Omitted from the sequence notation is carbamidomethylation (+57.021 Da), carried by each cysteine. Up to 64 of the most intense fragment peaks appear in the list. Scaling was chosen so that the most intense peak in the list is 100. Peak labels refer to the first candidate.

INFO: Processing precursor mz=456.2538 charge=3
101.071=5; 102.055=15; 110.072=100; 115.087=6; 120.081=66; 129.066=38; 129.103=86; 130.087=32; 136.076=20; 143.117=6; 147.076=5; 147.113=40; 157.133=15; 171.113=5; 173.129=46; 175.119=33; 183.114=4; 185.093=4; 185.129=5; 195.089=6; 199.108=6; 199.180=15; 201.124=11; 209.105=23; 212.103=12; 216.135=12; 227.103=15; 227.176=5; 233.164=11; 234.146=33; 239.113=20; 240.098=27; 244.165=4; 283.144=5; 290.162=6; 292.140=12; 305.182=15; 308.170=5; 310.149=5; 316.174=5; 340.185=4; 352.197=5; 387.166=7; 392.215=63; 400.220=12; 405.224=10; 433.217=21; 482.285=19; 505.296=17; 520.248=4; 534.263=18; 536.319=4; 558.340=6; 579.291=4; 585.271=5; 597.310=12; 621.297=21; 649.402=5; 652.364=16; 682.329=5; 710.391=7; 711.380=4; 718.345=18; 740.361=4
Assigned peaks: 175.12 is y1; 433.22 is y4; 534.26 is y5; 621.30 is y6; 718.35 is y7; 227.18 is b2; 536.32 is b5; 649.40 is b6; 199.18 is a2; 292.14 is internal AHT-H2O; 310.15 is internal AHT; 352.20 is internal HTL; 110.07 is immonium H
Candidate: LIAHTLPSTGNSR
Confidence in the match: confident
Modifications: none; Theoretical neutral mass: 1365.7365 Da; Precursor error: +2.3 ppm; Share of listed intensity explained: 24%; Bond coverage: 7 of 12; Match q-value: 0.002; Source protein: FHF complex subunit HOOK-interacting protein C-terminal domain-containing protein (NCU08869, Q7S795); Stretches of unproven order: A3-T5, G10-S12

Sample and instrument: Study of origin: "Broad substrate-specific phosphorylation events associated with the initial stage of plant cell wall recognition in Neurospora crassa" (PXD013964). Organism of origin: Neurospora crassa. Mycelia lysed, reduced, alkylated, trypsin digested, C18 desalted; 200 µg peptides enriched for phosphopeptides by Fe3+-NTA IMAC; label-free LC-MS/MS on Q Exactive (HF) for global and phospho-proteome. Peptides were produced with trypsin as the protease.